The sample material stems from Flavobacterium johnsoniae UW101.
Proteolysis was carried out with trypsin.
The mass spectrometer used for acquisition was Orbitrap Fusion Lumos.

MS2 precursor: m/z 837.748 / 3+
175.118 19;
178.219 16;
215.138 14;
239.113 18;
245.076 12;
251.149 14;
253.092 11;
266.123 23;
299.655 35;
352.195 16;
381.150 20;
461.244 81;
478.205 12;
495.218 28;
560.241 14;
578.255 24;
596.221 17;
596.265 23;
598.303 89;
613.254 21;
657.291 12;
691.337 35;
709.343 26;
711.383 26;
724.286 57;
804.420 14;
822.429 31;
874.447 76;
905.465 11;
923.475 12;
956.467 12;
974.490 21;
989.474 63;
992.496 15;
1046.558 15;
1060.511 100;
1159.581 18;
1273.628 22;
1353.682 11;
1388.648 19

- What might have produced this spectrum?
  - EDIHTLITSIDNVADYLHGAASR 99%

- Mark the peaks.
  175.12 y1 +R; 461.24 y5; 598.30 y6 +H; 299.66 y6++; 711.38 y7 +L; 874.45 y8 +Y; 989.47 y9 +D; 1060.51 y10 +A; 1159.58 y11 +V; 1273.63 y12 +N; 1388.65 y13 +D; 245.08 b2 +ED; 495.22 b4 +IH; 596.27 b5 +T; 709.34 b6 +L; 822.43 b7 +I; 923.48 b8 +T; 578.26 b5-H2O; 691.34 b6-H2O; 804.42 b7-H2O; 905.47 b8-H2O; 992.50 b9-H2O; 215.14 internal TL; 239.11 internal HT; 251.15 internal IH; 266.12 internal HGA; 352.20 internal IHT

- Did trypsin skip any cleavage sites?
  Count: 0.

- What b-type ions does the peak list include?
  b2, b4, b5, b6, b7 and b8.

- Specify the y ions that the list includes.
  y1, y5, y6, y7, y8, y9, y10, y11, y12 and y13.

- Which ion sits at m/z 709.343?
  The peak at m/z 709.343 belongs to b6, i.e. the first 6 residues (EDIHTL), charge 1+.